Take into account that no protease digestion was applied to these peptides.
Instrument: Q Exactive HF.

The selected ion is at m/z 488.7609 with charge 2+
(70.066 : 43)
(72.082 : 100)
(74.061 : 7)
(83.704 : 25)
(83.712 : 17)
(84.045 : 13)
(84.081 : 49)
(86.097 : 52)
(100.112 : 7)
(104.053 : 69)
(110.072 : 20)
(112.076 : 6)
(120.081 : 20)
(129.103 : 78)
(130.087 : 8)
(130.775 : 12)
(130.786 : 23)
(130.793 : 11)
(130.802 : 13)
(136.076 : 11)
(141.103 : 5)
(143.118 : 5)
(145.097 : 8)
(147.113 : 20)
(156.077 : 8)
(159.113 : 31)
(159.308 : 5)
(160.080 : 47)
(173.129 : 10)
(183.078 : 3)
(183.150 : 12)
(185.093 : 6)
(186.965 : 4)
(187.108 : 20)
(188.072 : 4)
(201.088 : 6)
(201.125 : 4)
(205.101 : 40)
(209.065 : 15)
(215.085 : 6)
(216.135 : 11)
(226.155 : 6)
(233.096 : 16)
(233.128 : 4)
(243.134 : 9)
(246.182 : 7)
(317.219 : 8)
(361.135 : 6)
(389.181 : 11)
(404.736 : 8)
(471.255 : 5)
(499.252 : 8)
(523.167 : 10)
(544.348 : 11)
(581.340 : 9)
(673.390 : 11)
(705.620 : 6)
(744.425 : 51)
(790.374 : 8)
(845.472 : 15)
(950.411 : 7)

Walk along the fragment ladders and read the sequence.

The neutral mass of the precursor (m/z 488.7609, 2+) is 975.507 Da.

y ions: C-terminus first, starting mass water plus a proton (19.018):
y1 147.113: +128.095 = K
y2 246.182: +99.069 = V
y3 317.219: +71.037 = A
y5 544.348: +227.129 = a gap consistent with A + R, or L/I + N, or Q + V
y6 673.390: +129.042 = E
y7 744.425: +71.035 = A
y8 845.472: +101.047 = T
From the final y ion to the whole peptide (MH+): 131.04 = M

What the steps support is MTAE<gap 227.129>AVK; they leave the rest open.

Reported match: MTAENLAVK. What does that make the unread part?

Gap 227.129 -> NL (227.127)
The peptide's calculated mass is 975.506 Da.

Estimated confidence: confident
Matched peaks: 147.113: y1+, 246.182: y2+, 317.219: y3+, 544.348: y5+, 673.390: y6+, 744.425: y7+, 845.472: y8+, 233.096: b2+, 129.103: y1-H2O+, 130.087: y1-NH3+, 215.085: b2-H2O+, 205.101: a2+, 72.082: imm V, 74.061: imm T, 84.045: imm E-H2O, 84.081: imm K-NH3, 86.097: imm L/I, 104.053: imm M